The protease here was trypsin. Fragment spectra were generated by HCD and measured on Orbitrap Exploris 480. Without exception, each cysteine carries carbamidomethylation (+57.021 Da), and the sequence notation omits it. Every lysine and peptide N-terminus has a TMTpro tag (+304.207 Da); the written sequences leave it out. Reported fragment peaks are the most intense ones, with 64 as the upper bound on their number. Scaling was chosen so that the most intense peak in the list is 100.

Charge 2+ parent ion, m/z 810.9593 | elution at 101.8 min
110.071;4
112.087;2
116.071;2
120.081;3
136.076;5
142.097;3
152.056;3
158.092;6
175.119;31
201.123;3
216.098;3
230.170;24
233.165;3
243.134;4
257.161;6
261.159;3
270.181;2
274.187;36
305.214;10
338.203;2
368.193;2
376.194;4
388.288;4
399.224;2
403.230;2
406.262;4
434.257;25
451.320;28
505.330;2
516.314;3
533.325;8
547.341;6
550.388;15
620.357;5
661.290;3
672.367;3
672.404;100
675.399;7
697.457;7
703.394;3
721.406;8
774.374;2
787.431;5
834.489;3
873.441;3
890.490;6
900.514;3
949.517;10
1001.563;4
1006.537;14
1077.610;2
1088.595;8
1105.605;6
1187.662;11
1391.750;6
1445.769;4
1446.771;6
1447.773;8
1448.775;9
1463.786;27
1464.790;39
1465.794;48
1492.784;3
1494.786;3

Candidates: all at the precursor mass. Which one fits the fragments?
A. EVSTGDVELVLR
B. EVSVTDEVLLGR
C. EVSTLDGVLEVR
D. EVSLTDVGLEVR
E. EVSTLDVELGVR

Option: C; peptide: EVSTLDGVLEVR. Match counts for b and y ions: 9 for A, 7 for B, 18 for C, 15 for D and 14 for E.

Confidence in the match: 0.99
Fragment annotation: 112.087 imm. R-NH3 | 158.092 y1-NH3 | 175.119 y1 | 243.134 internal LE | 257.161 y2-NH3 | 270.181 internal GVL | 274.187 y2 | 305.214 tag ion | 399.224 internal GVLE | 403.230 y3 | 406.262 a1 | 434.257 b1 | 505.330 a2 | 516.314 y4 | 533.325 b2 | 620.357 b3 | 672.404 y6 | 703.394 b4-H2O | 721.406 b4 | 787.431 y7 | 834.489 b5 | 900.514 y8 | 949.517 b6 | 1001.563 y9 | 1006.537 b7 | 1077.610 a8 | 1088.595 y10 | 1105.605 b8 | 1187.662 y11
Probably mixed in: ELQSQISDTSVVLSM[+15.9949]DNSR/3 at m/z 810.41, with 376.194 y3 | 547.341 b2 | 675.399 b3 | 890.490 b5 | 1492.784 b11